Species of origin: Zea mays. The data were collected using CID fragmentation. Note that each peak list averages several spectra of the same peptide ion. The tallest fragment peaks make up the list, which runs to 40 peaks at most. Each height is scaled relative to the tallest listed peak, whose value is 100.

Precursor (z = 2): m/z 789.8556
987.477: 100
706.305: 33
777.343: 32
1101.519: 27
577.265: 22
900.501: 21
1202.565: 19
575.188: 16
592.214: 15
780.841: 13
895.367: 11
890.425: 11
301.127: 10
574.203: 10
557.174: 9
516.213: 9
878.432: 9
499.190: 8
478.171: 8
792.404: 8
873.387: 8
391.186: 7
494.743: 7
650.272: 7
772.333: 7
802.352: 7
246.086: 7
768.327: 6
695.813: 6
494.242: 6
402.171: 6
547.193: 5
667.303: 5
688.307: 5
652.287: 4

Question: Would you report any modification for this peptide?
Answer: No, nothing to report.

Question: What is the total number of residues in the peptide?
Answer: The peptide has 14 residues.

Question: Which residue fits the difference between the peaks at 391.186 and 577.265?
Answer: With a residue mass of 186.079, tryptophan (W) matches the gap of 186.079.

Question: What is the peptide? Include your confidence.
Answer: GMGMTNPLAEWTDR
How sure: 99%

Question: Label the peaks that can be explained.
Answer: 246.09 = b3, 391.19 = y3, 478.17 = b5, 494.24 = y8++, 574.20 = b6-H2O, 575.19 = b6-NH3, 577.27 = y4, 592.21 = b6, 667.30 = y11++, 695.81 = y12++, 706.31 = y5, 777.34 = y6, 780.84 = prec-H2O++, 802.35 = b8, 873.39 = b9, 890.43 = y7, 987.48 = y8, 1101.52 = y9, 1202.57 = y10

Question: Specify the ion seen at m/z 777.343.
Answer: At m/z 777.343 the ion is y6, which denotes the last 6 residues (AEWTDR), charge 1+.

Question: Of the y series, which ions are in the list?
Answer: y3, y4, y5, y6, y7, y8, y9, y10, y11 and y12.

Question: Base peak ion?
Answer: The m/z 987.477 peak is y8, meaning the last 8 residues (PLAEWTDR), charge 1+.